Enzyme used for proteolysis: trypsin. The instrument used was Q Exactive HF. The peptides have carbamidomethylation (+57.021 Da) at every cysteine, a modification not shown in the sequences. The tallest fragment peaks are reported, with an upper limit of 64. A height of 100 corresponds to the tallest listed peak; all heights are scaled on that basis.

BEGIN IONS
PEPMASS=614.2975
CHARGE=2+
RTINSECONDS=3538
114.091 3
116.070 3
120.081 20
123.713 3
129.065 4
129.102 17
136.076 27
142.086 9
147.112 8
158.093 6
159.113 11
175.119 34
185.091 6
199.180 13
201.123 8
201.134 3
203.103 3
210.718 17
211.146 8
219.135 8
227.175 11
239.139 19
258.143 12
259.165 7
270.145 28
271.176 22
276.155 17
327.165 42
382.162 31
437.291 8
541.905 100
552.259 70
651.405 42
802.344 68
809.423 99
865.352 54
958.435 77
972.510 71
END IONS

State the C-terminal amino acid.
K (lysine).

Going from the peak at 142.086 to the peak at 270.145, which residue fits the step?
The step is 128.059; glutamine (Q) has residue mass 128.059 and matches it.

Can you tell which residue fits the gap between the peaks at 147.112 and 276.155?
A difference of 129.043 is observed; it matches glutamate (E), residue mass 129.043.

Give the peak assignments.
y1 +K (147.11), y2 +E (276.16), y4 +FE (552.26), y8 (958.44), b1 +[+27.9949]-L (142.09), b2 +Q (270.15), b3 +G (327.17), y1-H2O (129.10), y2-H2O (258.14), a1 (114.09), F immonium (120.08), Y immonium (136.08)

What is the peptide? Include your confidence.
[+27.9949]-LQGVYSFEEK
Match confidence: 90%

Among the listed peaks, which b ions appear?
b1, b2 and b3.